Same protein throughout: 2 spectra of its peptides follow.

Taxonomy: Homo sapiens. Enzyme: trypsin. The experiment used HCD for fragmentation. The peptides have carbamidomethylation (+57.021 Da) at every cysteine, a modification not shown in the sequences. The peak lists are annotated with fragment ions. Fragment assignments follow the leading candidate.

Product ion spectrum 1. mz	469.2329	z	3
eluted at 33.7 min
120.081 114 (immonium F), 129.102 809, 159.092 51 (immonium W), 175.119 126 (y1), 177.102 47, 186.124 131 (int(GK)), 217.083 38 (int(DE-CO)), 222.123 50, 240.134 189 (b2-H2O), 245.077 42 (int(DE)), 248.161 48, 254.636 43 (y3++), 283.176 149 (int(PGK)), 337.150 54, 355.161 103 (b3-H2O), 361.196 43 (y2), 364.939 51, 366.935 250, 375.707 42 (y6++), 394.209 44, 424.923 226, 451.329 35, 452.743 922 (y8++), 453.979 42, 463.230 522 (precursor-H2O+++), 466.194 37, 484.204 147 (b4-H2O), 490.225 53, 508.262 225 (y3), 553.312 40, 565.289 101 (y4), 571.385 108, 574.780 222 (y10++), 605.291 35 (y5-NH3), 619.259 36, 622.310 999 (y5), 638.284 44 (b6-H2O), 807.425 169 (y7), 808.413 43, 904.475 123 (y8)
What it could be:
* EKDEPGKGGFWR [99%]

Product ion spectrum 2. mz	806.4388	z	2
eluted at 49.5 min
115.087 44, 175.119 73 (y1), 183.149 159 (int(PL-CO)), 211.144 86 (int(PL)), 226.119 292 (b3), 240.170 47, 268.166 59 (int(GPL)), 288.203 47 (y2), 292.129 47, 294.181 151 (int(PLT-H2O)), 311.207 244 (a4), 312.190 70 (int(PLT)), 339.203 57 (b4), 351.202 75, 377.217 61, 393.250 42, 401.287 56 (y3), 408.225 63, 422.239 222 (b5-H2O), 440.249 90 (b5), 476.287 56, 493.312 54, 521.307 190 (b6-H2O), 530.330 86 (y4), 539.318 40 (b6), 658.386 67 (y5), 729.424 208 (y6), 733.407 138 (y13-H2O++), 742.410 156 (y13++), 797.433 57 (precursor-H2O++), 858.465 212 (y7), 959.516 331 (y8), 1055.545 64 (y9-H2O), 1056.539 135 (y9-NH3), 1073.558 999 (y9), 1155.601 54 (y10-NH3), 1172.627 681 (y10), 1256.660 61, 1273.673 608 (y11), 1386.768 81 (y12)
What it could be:
* AGPLTVNTEAQQ[+0.9840]LLR [95%]

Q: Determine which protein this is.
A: Forkhead box protein J1 (FOXJ1, Q92949).

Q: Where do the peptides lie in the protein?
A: EKDEPGKGGFWR (185-196), AGPLTVNTEAQQLLR (238-252).

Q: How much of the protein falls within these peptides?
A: 6% of the sequence (27 out of 421 residues).